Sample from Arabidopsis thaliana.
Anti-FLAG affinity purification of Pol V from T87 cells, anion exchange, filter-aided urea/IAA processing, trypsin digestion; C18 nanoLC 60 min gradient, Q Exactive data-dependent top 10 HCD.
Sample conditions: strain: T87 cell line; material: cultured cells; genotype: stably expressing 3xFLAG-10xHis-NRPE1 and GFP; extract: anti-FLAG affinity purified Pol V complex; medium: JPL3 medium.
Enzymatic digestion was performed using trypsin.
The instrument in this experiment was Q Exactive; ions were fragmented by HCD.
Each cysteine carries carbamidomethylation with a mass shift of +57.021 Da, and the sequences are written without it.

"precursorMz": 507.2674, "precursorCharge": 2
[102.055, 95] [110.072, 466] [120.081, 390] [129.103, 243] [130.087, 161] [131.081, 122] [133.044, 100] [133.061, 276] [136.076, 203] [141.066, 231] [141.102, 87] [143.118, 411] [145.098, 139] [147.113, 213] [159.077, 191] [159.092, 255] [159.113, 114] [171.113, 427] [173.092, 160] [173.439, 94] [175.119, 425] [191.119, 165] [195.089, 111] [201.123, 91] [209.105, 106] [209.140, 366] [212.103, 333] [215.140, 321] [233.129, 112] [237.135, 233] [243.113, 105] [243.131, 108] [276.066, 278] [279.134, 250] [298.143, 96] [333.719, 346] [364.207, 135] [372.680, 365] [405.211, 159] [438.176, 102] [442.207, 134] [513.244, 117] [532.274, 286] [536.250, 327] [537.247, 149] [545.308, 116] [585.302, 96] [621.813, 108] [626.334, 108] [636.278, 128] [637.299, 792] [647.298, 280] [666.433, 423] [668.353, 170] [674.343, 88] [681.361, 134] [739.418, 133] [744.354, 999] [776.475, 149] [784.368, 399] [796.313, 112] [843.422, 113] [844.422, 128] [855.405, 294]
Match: AVVPDEVER (prob. 99%)
Mods: none
Share of listed intensity explained: 24%
Backbone bonds with an ion: 5 of 8
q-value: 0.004
Assigned peaks: 102.055 -> imm E | 143.118 -> a2+ | 171.113 -> b2+ | 175.119 -> y1+ | 372.680 -> y6++ | 532.274 -> y4+ | 647.298 -> y5+ | 744.354 -> y6+ | 843.422 -> y7+